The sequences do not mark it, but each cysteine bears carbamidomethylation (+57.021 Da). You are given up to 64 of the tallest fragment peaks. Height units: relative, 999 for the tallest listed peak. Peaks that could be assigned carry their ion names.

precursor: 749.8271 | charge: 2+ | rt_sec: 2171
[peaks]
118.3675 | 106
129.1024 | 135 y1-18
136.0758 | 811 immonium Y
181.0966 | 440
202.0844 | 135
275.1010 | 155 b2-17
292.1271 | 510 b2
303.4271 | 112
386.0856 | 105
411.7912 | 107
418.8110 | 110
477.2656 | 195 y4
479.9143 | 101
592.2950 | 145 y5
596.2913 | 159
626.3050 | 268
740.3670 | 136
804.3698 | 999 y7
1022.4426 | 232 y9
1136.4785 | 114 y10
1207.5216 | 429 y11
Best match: YQANSMPDDTQTK
Reliability: very high
Modified residues: none
Chemical formula: C61H95N17O25S
Calculated monoisotopic mass: 1497.6406 Da
Precursor mass error: -0.6 ppm
Matched intensity: 68%
Source protein: Lipoprotein (BATR1942_13985, A0ABM5M0W3)
Position in protein: 64-76
Organism: Bacillus atrophaeus
Observed mass: 1497.640 Da
Residues whose order the peaks leave open: Y1-Q2, S5-M6, P7-D8, T10-K13

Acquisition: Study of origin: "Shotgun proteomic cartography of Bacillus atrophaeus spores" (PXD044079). Sample organism: Bacillus atrophaeus ATCC 9372. Recorded for this sample: strain: ATCC 9372; material: spores; extract: SDS-PAGE single band, trypsin digest. Enzyme used for proteolysis: trypsin. The experiment used Q Exactive HF as its mass spectrometer.